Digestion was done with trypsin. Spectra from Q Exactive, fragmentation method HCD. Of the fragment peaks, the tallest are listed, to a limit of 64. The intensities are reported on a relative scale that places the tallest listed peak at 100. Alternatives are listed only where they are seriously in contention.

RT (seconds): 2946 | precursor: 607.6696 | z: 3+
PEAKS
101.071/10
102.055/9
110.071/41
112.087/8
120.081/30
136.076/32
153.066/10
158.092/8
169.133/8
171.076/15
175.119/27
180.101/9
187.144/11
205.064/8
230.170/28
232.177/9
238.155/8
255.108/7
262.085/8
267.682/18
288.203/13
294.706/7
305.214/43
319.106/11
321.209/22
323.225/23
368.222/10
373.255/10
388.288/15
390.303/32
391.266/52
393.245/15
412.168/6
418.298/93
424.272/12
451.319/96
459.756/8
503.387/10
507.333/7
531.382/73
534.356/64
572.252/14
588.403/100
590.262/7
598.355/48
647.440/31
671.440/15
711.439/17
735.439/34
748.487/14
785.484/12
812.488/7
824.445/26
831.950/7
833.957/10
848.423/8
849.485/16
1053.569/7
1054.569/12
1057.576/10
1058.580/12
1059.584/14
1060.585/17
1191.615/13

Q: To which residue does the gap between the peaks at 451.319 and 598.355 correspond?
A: The residue matching the gap of 147.036 is methionine (M) with oxidation, residue mass 147.035.

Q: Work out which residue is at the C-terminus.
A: Lysine (K)

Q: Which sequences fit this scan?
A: (+304.21)-LIGM(+15.99)NC(+57.02)TLM(+15.99)K(+304.21) (confidence 0.99)

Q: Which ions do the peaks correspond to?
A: whole tag 305.214 | int(GM(+15.99)N) 319.106 | a_1 390.303 | b_1 418.298 | y_1 451.319 | a_2 503.387 | b_2 531.382 | y_2-CH4SO 534.356 | b_3 588.403 | y_2 598.355 | y_3-CH4SO 647.440 | b_4-CH4SO 671.440 | y_3 711.439 | b_4 735.439 | y_4-CH4SO 748.487 | b_5-CH4SO 785.484 | y_4 812.488 | b_5 849.485

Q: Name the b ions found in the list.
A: b1, b2, b3, b4 and b5.

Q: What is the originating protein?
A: Ribonucleoside-diphosphate reductase subunit M2 (RRM2, P31350), residues 312 to 321.

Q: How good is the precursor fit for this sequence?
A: Calculation gives m/z 607.6691, hence an error of +0.8 ppm.